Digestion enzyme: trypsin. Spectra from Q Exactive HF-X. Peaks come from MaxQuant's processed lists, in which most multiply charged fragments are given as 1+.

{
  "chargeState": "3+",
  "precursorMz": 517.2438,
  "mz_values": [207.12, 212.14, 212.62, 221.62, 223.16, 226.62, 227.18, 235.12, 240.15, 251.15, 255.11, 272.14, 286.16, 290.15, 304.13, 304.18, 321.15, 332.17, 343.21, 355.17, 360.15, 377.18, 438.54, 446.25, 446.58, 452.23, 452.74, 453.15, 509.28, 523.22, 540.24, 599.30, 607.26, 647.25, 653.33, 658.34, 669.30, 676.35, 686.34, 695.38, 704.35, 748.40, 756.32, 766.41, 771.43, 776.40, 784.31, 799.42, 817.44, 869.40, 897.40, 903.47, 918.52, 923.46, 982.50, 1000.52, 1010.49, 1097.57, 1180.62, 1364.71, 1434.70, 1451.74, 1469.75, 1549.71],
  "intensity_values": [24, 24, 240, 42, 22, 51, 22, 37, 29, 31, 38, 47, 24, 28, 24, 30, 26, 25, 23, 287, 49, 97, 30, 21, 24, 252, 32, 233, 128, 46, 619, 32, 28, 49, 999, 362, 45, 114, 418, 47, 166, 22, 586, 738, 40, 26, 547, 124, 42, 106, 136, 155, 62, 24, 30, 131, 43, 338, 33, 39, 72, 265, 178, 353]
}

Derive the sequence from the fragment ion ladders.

The precursor ion at m/z 517.2438 carries charge 3+, so its neutral mass is 1548.710 Da.

Reading the y ions from the C-terminus, with water plus a proton (19.018) as the start:
y2 290.15: +271.13 = perhaps D + R (order unknown)
y3 377.18: +87.03 = S
y4 540.24: +163.06 = Y
y5 653.33: +113.09 = L/I
y6 766.41: +113.08 = L/I
y7 903.47: +137.06 = H
y8 1000.52: +97.05 = P
y9 1097.57: +97.05 = P
y(n) 1434.70: +337.13 = a gap (residues unknown)
Gap between the last y ion and the whole peptide (MH+): 115.02 = D

b ladder, starting at 1.007 for a proton, read from the N-terminus:
b2 272.14: +271.13 = perhaps D + R (order unknown)
b3 453.15: +181.01 = T(+79.97)
b5 647.25: +194.10 = perhaps G + H, or P + P (order unknown)
b6 784.31: +137.06 = H
b7 897.40: +113.09 = L/I
b8 1010.49: +113.09 = L/I

Across the two ladders, b 272.14 to the complement of y 1434.70: 156.12 = R

Reading, N- to C-terminus: DRT(+79.97)PPHLLYS(271.13 Da) (unresolved stretches are given as masses). L = Leu or Ile.

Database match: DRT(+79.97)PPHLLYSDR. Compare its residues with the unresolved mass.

The gap of 271.13 is DR, calculated 271.128.
Its calculated mass is 1548.709 Da, and the precursor gives 1548.710.

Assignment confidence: 99%
Peak annotations: 290.15 (y2); 377.18 (y3); 540.24 (y4); 653.33 (y5); 766.41 (y6); 903.47 (y7); 1000.52 (y8); 1097.57 (y9); 1434.70 (y11); 272.14 (b2); 453.15 (b3); 647.25 (b5); 784.31 (b6); 897.40 (b7); 1010.49 (b8); 360.15 (y3-17); 523.22 (y4-17); 748.40 (y6-18); 982.50 (y8-18); 1180.62 (y10-98); 255.11 (b2-17); 355.17 (b3-98); 226.62 (b4-98(2+)); 686.34 (b6-98); 799.42 (b7-98); 756.32 (a6); 869.40 (a7); 1549.71 (p); 207.12 (internal PH-28); 223.16 (internal HL-28); 227.18 (internal LL); 235.12 (internal PH); 251.15 (internal HL); 332.17 (internal PPH)